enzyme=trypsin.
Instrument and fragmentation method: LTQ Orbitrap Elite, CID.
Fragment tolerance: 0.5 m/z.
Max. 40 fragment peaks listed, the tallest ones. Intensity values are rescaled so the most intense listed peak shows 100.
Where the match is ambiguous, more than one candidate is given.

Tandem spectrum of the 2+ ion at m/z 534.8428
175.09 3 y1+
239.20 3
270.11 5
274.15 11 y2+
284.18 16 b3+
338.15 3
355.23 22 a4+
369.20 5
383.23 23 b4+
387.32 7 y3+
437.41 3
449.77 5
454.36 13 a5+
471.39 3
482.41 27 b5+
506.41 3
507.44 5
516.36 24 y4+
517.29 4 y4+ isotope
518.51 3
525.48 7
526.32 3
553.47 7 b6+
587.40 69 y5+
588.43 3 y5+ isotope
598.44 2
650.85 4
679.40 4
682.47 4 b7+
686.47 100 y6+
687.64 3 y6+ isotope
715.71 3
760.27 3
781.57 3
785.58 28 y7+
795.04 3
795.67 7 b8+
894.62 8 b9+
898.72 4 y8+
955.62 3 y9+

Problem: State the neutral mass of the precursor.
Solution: Result 1067.671 Da; calc: (m/z − 1.00728) × 2.

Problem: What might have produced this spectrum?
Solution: LGLVVAELVR
Assignment confidence: 99%

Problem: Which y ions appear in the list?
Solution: y1, y2, y3, y4, y5, y6, y7, y8 and y9.

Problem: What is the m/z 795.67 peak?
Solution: The ion at m/z 795.67 is b8+, corresponding to the first 8 residues (LGLVVAEL), charge 1+.

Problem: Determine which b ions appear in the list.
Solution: b3, b4, b5, b6, b7, b8 and b9.